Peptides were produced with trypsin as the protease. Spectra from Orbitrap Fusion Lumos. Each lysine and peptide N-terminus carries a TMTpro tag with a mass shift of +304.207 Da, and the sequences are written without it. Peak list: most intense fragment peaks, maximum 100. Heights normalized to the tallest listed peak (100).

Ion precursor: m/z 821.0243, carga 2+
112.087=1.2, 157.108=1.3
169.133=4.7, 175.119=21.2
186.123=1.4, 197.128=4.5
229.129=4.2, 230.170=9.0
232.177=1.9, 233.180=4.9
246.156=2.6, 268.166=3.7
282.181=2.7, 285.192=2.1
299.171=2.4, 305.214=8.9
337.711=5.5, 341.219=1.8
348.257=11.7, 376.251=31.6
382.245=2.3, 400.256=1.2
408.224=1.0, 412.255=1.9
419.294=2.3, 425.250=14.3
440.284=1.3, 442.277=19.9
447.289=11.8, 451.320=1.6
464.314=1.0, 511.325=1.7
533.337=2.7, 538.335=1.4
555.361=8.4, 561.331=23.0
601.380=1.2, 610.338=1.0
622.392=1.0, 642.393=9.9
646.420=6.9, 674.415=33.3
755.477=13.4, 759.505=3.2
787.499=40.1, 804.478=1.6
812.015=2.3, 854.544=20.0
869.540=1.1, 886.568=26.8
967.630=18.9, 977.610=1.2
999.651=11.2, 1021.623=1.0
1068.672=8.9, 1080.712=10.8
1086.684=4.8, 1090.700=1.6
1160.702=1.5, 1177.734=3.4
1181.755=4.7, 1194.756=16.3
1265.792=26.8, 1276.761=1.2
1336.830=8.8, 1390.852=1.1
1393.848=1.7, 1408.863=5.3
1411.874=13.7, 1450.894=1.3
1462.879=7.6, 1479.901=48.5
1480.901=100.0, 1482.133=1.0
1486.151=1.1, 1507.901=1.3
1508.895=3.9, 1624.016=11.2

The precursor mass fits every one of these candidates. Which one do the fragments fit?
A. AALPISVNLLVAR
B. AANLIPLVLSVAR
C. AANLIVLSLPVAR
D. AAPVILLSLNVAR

It's C: AANLIVLSLPVAR.

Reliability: 99%
Marked peaks:
m/z 112.09: imm R-NH3
m/z 157.11: y1-H2O
m/z 169.13: int PV-CO
m/z 175.12: y1
m/z 197.13: int PV
m/z 229.13: y2-NH3
m/z 246.16: y2
m/z 268.17: int PVA
m/z 299.17: int ANL
m/z 305.21: intact tag
m/z 341.22: int NLI
m/z 348.26: a1
m/z 376.25: b1
m/z 412.26: int ANLI
m/z 419.29: a2
m/z 425.25: y4-NH3
m/z 440.28: int NLIV
m/z 442.28: y4
m/z 447.29: b2
m/z 533.34: a3
m/z 538.34: y5-NH3
m/z 555.36: y5
m/z 561.33: b3
m/z 642.39: y6
m/z 646.42: a4
m/z 674.42: b4
m/z 755.48: y7
m/z 759.51: a5
m/z 787.50: b5
m/z 812.02: precursor-H2O^2+
m/z 854.54: y8
m/z 869.54: b6-NH3
m/z 886.57: b6
m/z 967.63: y9
m/z 999.65: b7
m/z 1068.67: b8-H2O
m/z 1080.71: y10
m/z 1086.68: b8
m/z 1177.73: y11-NH3
m/z 1181.76: b9-H2O
m/z 1194.76: y11
m/z 1265.79: y12